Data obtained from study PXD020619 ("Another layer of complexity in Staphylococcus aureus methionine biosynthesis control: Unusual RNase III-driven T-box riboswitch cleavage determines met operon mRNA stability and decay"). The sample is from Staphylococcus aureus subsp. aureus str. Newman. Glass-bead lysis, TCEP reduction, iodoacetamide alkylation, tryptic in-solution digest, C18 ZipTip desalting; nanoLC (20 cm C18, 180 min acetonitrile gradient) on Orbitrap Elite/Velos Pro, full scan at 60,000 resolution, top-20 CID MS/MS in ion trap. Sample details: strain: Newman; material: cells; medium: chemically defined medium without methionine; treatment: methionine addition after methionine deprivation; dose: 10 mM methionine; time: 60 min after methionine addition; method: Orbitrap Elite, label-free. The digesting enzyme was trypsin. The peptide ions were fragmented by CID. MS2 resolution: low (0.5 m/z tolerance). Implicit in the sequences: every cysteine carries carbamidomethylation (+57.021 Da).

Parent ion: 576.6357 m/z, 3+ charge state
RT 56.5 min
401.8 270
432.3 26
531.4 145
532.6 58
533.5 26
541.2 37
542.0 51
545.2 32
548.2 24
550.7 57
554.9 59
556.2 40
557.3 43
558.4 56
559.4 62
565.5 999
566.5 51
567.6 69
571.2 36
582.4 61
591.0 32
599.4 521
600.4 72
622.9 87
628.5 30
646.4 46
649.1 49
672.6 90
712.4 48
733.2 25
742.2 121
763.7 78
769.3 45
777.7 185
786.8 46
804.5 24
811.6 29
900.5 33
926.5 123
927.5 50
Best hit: NNRVDIVDRDVWAR - 99%
PTMs: none | Elemental formula: C73H118N26O23 | Calculated mass: 1726.8863 Da | Mass error: -0.6 ppm | Matched intensity: 72% | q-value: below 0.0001 | Protein's organism: Staphylococcus aureus | Stretches of unproven order: N1-R3
Peak assignments:
401.8 270 y6^2+
432.3 26 y3
531.4 145 y4
532.6 58 y4 isotope
533.5 26 unassigned
541.2 37 unassigned
542.0 51 b9^2+
545.2 32 unassigned
548.2 24 unassigned
550.7 57 unassigned
554.9 59 unassigned
556.2 40 unassigned
557.3 43 unassigned
558.4 56 unassigned
559.4 62 unassigned
565.5 999 y9^2+
566.5 51 unassigned
567.6 69 unassigned
571.2 36 unassigned
582.4 61 unassigned
591.0 32 unassigned
599.4 521 b5 or b10^2+
600.4 72 unassigned
622.9 87 y10^2+
628.5 30 unassigned
646.4 46 y5
649.1 49 unassigned
672.6 90 y11^2+
712.4 48 b6
733.2 25 unassigned
742.2 121 b12^2+
763.7 78 unassigned
769.3 45 unassigned
777.7 185 b13^2+
786.8 46 unassigned
804.5 24 unassigned
811.6 29 b7
900.5 33 unassigned
926.5 123 b8
927.5 50 b8 isotope